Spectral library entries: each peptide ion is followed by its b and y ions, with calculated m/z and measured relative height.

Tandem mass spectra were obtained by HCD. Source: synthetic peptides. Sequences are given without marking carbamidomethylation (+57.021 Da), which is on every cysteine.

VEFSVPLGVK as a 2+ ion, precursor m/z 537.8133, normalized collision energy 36
147.113 (0.03) = y1
229.118 (0.42) = b2
246.181 (0.02) = y2
257.173 (0.02) = y5^2
303.203 (0.14) = y3
376.187 (0.01) = b3
416.287 (0.04) = y4
463.219 (0.01) = b4
513.340 (1.00) = y5
612.408 (0.11) = y6
699.440 (0.24) = y7
846.508 (0.45) = y8
975.551 (0.08) = y9

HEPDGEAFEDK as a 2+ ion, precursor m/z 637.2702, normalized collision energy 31
147.113 (0.05) = y1
262.140 (0.14) = y2
267.109 (1.00) = b2
333.130 (0.01) = b6^2
368.648 (0.01) = b7^2
391.182 (0.04) = y3
479.188 (0.02) = b4
504.219 (0.02) = y9^2
536.210 (0.01) = b5
538.251 (0.09) = y4
609.288 (0.10) = y5
665.253 (0.03) = b6
736.290 (0.05) = b7
738.330 (0.01) = y6
795.352 (0.13) = y7
883.358 (0.04) = b8
910.379 (0.04) = y8
1007.432 (0.94) = y9
1012.401 (0.04) = b9
1127.428 (0.03) = b10
1136.474 (0.08) = y10

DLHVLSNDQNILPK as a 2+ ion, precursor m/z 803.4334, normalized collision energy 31
147.113 (0.12) = y1
229.118 (0.01) = b2
244.166 (0.70) = y2
357.250 (0.15) = y3
366.177 (1.00) = b3
447.719 (0.02) = b8^2
465.246 (0.44) = b4
470.334 (0.03) = y4
511.749 (0.03) = b9^2
568.770 (0.09) = b10^2
578.330 (0.17) = b5
584.377 (0.02) = y5
625.312 (0.04) = b11^2
665.362 (0.05) = b6
689.378 (0.14) = y12^2
712.435 (0.05) = y6
745.920 (0.01) = y13^2
779.405 (0.03) = b7
827.462 (0.03) = y7
894.432 (0.07) = b8
941.505 (0.04) = y8
1022.490 (0.08) = b9
1028.537 (0.21) = y9
1136.533 (0.21) = b10
1141.621 (0.32) = y10
1240.690 (0.15) = y11
1249.617 (0.16) = b11
1362.701 (0.10) = b12

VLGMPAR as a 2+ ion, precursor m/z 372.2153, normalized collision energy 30
175.119 (0.11) = y1
213.160 (0.09) = b2
237.628 (0.01) = y4^2
246.156 (0.01) = y2
270.181 (0.07) = b3
322.681 (0.01) = y6^2
343.209 (0.18) = y3
474.249 (0.04) = y4
531.271 (1.00) = y5
644.355 (0.24) = y6

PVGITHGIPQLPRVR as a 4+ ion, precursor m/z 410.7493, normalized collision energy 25
175.119 (0.01) = y1
197.128 (0.07) = b2
254.150 (0.01) = b3
264.174 (0.01) = y4^2
303.174 (0.06) = b6^2
331.685 (0.12) = b7^2
367.234 (0.01) = b4
384.746 (0.01) = y6^2
388.227 (0.04) = b8^2
391.572 (0.16) = y10^3
425.254 (0.21) = y11^3
433.272 (0.47) = y7^2
436.753 (0.01) = b9^2
456.270 (0.01) = b13^3
462.949 (0.03) = y12^3
468.282 (0.03) = b5
481.956 (1.00) = y13^3
489.814 (0.05) = y8^2
500.782 (0.01) = b10^2
514.979 (0.72) = y14^3
518.325 (0.53) = y9^2
527.341 (0.02) = y4
586.854 (0.13) = y10^2
637.378 (0.10) = y11^2
640.425 (0.01) = y5
662.362 (0.02) = b7
722.431 (0.01) = y13^2
775.446 (0.01) = b8
865.537 (0.01) = y7

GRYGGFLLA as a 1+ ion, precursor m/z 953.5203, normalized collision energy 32
203.139 (0.19) = y2
214.130 (0.65) = b2
377.193 (0.19) = b3
434.215 (0.21) = b4
491.236 (0.18) = b5
638.305 (0.33) = b6
740.398 (0.08) = y7
751.389 (0.75) = b7
864.473 (1.00) = b8
896.499 (0.10) = y8

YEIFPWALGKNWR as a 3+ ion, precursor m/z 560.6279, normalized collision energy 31
175.119 (0.02) = y1
293.113 (0.36) = b2
330.682 (0.01) = y5^2
361.198 (0.01) = y2
387.224 (0.01) = y6^2
406.197 (0.04) = b3
422.743 (0.02) = y7^2
475.241 (0.03) = y3
515.783 (0.08) = y8^2
564.309 (1.00) = y9^2
603.321 (0.03) = b10^2
603.336 (0.03) = y4
637.843 (0.38) = y10^2
650.318 (0.01) = b5
660.358 (0.16) = y5
694.385 (0.17) = y11^2
758.907 (0.08) = y12^2
773.442 (0.12) = y6
844.479 (0.17) = y7
1030.558 (0.08) = y8
1127.611 (0.16) = y9
1274.679 (0.01) = y10